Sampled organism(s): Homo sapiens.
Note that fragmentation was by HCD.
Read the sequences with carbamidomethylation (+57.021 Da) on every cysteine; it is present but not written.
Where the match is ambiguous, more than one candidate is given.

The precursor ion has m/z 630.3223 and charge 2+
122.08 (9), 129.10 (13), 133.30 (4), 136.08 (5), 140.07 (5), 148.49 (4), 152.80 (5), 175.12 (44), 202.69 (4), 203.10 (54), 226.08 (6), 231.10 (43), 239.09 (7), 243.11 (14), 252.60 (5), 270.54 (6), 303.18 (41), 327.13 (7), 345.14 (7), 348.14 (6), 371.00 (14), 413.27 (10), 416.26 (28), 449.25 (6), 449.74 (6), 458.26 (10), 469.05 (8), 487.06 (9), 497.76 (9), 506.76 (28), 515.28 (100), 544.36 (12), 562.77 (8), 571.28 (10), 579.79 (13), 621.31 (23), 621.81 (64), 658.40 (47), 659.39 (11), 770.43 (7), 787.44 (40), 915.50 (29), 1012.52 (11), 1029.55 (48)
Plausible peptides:
1) TENQENKLQR (99%)
Mass error: +2.8 ppm
Bonds covered: 9 of 9
Peak labels:
m/z 515.28: y8++
m/z 621.81: prec-NH3++
m/z 203.10: a2
m/z 1029.55: y8
m/z 658.40: y5
m/z 175.12: y1
m/z 231.10: b2
m/z 303.18: y2
m/z 787.44: y6
m/z 915.50: y7
m/z 506.76: y8-NH3++
m/z 416.26: y3
m/z 621.31: prec-H2O++
m/z 243.11: int(NQ)
m/z 579.79: y9++
m/z 544.36: y4
m/z 1012.52: y8-NH3
m/z 571.28: y9-NH3++
m/z 458.26: y7++
m/z 770.43: y6-NH3
m/z 327.13: b3-H2O
m/z 345.14: b3
m/z 449.25: y7-H2O++
m/z 449.74: y7-NH3++